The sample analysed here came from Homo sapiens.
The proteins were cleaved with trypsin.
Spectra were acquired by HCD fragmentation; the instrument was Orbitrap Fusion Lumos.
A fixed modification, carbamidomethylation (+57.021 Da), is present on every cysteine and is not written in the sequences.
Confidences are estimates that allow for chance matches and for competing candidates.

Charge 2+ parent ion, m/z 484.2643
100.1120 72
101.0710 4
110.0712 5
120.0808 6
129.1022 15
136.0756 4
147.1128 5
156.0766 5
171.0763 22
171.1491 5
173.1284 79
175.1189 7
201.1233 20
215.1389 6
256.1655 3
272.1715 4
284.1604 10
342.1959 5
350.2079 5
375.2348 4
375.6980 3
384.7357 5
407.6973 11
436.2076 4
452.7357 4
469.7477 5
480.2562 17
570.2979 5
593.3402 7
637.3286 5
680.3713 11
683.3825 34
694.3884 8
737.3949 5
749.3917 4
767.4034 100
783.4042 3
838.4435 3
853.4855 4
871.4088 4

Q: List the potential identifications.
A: TVSSIGTFR 99%

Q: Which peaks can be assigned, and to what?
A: immonium F (120.0808); a2 (173.1284); y1 (175.1189); b2 (201.1233); y4 (480.2562); y5 (593.3402); y6 (680.3713); y7-H2O (749.3917); y7 (767.4034)

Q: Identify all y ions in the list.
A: y1, y4, y5, y6 and y7.

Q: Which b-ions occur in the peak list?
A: b2.

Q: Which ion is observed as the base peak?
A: That peak, m/z 767.4034, is y7: the last 7 residues (SSIGTFR), charge 1+.